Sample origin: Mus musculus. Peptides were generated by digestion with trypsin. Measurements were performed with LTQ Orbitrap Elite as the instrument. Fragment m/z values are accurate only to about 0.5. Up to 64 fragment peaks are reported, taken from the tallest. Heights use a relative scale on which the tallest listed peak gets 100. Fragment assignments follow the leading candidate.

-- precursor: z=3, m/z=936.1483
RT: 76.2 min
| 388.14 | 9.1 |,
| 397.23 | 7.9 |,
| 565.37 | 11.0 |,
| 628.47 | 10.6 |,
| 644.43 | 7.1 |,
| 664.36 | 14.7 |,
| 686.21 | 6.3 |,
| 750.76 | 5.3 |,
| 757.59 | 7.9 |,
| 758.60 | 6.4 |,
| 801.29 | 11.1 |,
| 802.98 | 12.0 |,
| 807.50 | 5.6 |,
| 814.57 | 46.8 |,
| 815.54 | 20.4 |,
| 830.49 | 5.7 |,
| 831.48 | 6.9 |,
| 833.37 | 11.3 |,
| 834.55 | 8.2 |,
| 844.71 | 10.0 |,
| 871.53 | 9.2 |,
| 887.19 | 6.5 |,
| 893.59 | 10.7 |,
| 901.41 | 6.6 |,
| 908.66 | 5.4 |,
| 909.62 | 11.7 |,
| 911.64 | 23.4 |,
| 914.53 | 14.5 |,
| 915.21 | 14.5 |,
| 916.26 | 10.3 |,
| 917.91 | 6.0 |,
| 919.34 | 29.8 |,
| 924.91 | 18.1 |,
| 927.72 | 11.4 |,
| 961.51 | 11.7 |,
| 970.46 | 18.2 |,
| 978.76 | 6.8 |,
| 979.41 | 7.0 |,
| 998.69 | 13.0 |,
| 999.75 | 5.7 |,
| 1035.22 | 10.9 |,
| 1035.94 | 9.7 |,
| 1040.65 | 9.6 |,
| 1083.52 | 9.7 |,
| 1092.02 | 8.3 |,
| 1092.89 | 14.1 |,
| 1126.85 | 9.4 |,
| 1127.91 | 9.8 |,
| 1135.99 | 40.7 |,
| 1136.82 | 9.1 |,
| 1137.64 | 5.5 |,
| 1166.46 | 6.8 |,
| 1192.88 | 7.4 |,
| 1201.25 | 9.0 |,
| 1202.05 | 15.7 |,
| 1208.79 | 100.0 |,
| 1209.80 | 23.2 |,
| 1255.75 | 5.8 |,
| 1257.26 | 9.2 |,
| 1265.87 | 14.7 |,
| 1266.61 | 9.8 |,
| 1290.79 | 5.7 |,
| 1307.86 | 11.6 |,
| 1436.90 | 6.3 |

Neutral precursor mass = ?
First m/z − 1.00728, then × 3: 2805.423 Da.

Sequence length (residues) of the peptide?
Length: 24 residues.

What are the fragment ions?
644.43 y5; 757.59 y6; 814.57 y7; 927.72 y8; 998.69 y9; 1126.85 y10; 1255.75 y11; 628.47 y11++; 686.21 y12++; 750.76 y13++; 914.53 y16++; 978.76 y17++; 1035.22 y18++; 1092.02 y19++; 1135.99 y20++; 1201.25 y21++; 801.29 y21+++; 1265.87 y22++; 893.59 y23+++; 979.41 b8; 1307.86 b11; 1436.90 b12; 1266.61 b22++; 909.62 y8-H2O; 388.14 b3-H2O; 833.37 b7-H2O; 961.51 b8-H2O; 1290.79 b11-NH3; 815.54 y7 M+1; 999.75 y9 M+1

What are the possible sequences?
{"EFEMSNLQSKIEDEQAIGIQLQKK": "99%"}

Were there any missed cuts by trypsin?
2 (after K10 and K23).

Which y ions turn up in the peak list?
y5, y6, y7, y8, y9, y10, y11, y12, y13, y16, y17, y18, y19, y20, y21, y22 and y23.